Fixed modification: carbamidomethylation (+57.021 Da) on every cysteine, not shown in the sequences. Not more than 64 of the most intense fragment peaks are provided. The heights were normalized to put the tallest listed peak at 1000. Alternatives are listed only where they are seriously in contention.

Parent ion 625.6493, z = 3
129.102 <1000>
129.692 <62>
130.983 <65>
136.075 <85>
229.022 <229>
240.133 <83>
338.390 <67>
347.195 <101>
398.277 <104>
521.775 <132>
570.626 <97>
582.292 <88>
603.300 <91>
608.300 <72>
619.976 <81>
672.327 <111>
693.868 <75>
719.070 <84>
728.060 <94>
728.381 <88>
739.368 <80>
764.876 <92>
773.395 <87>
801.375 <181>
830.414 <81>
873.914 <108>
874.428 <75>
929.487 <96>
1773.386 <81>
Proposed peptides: {"KSAAENAEKIEDELKAE": "90%"}
Mods: none | Molecular formula: C78H131N21O32 | Mass error: -0.4 ppm | Matched intensity: 27% | Cleavages seen: 7 of 16 | Taxon: Homo sapiens | Observed mass: 1873.926 Da
Fragment assignments: b8 = 801.38 | b10^2 = 521.78 | b7 = 672.33 | y16^2 = 873.91 | y3 = 347.20 | b9 = 929.49 | b14^2 = 764.88 | p-17^3 = 619.98 | y15^2 = 830.41

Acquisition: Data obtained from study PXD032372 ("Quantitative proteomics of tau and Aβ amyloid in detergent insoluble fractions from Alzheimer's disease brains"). The sample derives from Homo sapiens. Conditions of this sample: material: frontal cortex; clinical group: Alzheimer's disease. Enzyme: Lys-N. Which instrument and fragmentation? Orbitrap Eclipse and HCD.